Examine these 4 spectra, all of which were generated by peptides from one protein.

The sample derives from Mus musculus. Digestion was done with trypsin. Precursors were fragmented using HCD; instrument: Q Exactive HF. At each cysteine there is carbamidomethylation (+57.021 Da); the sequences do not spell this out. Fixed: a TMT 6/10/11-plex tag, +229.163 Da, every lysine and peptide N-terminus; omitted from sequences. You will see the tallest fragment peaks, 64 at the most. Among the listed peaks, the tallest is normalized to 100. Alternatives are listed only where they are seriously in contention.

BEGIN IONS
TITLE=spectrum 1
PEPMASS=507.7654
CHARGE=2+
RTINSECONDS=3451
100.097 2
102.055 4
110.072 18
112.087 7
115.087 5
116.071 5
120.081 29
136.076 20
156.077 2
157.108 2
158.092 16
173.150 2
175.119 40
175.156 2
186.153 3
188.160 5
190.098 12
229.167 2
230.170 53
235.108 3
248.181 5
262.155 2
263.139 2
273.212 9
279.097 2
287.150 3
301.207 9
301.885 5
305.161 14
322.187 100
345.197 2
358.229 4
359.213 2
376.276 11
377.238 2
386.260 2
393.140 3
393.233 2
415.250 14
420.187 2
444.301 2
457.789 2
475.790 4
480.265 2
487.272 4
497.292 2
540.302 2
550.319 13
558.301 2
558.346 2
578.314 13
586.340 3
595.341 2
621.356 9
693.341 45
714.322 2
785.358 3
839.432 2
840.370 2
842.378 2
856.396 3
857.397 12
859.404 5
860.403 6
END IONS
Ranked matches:
* AGGYDFR | 98%
Matched peaks:
175.119 y1
322.187 y2
714.322 y6
301.207 b1
358.229 b2
415.250 b3
578.314 b4
693.341 b5
157.108 y1-H2O
158.092 y1-NH3
305.161 y2-NH3
420.187 y3-NH3
273.212 a1
550.319 a4
279.097 internal-YD
393.140 internal-GGYD
112.087 Imm-R-NH3
120.081 Imm-F
136.076 Imm-Y
230.170 intact tag

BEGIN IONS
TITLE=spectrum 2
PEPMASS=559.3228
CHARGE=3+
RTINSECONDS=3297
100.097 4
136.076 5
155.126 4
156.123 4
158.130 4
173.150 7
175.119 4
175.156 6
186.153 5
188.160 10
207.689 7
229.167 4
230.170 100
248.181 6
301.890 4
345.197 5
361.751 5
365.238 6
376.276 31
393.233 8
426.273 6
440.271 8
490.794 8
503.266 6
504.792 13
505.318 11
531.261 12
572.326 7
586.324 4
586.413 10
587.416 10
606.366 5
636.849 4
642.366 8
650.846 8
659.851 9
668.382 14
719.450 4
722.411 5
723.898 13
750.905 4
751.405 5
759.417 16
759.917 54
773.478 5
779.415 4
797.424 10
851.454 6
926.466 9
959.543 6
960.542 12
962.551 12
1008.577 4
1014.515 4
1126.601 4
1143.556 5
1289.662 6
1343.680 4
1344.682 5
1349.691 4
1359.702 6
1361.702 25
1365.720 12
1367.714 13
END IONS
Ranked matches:
* YKEEYEK | 99%
Matched peaks:
376.276 y1
505.318 y2
668.382 y3
797.424 y4
926.466 y5
642.366 y6 2+
393.233 b1
440.271 b3 2+
1008.577 b4
504.792 b4 2+
586.324 b5 2+
650.846 b6 2+
779.415 y4-H2O
365.238 a1
136.076 Imm-Y
230.170 intact tag

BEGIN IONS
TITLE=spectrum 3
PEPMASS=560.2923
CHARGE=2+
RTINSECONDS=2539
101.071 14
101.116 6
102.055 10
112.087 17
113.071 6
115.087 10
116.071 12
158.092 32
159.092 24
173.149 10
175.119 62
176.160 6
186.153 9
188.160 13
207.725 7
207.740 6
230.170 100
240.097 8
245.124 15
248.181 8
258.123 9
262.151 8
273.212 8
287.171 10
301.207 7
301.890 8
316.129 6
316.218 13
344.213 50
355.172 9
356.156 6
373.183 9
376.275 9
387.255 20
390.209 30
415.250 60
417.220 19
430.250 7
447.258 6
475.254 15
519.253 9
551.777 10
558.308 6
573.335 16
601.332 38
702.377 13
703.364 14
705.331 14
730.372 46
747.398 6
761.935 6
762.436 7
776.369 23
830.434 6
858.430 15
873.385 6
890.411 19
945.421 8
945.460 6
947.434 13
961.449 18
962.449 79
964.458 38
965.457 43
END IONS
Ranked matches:
* NAWEQSR | 99%
Matched peaks:
175.119 y1
262.151 y2
390.209 y3
519.253 y4
705.331 y5
776.369 y6
344.213 b1
415.250 b2
601.332 b3
730.372 b4
858.430 b5
945.460 b6
158.092 y1-NH3
245.124 y2-NH3
373.183 y3-NH3
316.218 a1
387.255 a2
573.335 a3
702.377 a4
830.434 a5
551.777 precursor-NH3 2+
258.123 internal-AW
316.129 internal-WE
101.071 Imm-Q
102.055 Imm-E
112.087 Imm-R-NH3
159.092 Imm-W
230.170 intact tag

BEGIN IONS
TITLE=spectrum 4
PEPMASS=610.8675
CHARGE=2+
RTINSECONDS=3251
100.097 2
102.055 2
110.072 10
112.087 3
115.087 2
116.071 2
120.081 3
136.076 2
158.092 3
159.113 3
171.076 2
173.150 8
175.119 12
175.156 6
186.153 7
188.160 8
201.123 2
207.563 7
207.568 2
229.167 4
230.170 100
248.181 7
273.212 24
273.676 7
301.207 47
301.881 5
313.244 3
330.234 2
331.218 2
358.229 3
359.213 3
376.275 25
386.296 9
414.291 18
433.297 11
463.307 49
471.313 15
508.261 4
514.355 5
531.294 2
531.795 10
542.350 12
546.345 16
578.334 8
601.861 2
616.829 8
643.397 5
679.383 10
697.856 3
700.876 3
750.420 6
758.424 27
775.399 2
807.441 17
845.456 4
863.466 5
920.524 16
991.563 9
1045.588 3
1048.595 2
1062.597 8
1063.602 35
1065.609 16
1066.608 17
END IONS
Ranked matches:
* ALGATDSK | 99%
Matched peaks:
376.275 y1
463.307 y2
578.334 y3
679.383 y4
750.420 y5
807.441 y6
920.524 y7
301.207 b1
414.291 b2
471.313 b3
542.350 b4
643.397 b5
758.424 b6
845.456 b7
273.212 a1
386.296 a2
514.355 a4
601.861 precursor-H2O 2+
230.170 intact tag

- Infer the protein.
  Nebulin-related-anchoring protein (Nrap, Q80XB4).